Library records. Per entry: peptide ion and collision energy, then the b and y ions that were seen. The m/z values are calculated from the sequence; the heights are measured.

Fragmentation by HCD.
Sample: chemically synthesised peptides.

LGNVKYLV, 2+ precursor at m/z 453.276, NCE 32
{118.086, 64.99} y1
{171.113, 45.00} b2
{231.170, 17.00} y2
{285.156, 48.00} b3
{338.195, 4.00} b6²⁺
{384.224, 28.00} b4
{394.234, 6.00} y3
{512.319, 15.00} b5
{522.329, 49.00} y4
{621.397, 13.00} y5
{675.382, 100.00} b6
{735.440, 10.00} y6
{788.466, 23.00} b7
{792.461, 31.01} y7

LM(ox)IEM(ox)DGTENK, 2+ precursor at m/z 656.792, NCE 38
{147.113, 18.01} y1
{261.127, 100.00} b2
{261.156, 64.01} y2
{374.211, 10.00} b3
{390.198, 14.00} y3
{491.246, 17.00} y4
{503.253, 4.00} b4
{548.267, 64.99} y5
{663.294, 31.01} y6
{810.330, 23.00} y7
{939.372, 24.00} y8
{1052.456, 20.00} y9

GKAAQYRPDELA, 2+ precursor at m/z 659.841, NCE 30
{186.124, 33.01} b2
{203.139, 12.00} y2
{257.161, 29.00} b3
{328.198, 54.00} b4
{332.182, 3.00} y3
{456.257, 16.00} b5
{494.254, 26.00} b9²⁺
{544.261, 18.01} y5
{558.775, 64.01} b10²⁺
{567.283, 2.00} y10²⁺
{615.317, 91.02} b11²⁺
{619.320, 10.00} b6
{700.362, 25.00} y6
{775.421, 23.00} b7
{863.426, 46.00} y7
{987.501, 13.00} b9
{991.484, 64.99} y8
{1062.521, 100.00} y9
{1116.543, 16.00} b10
{1229.627, 3.00} b11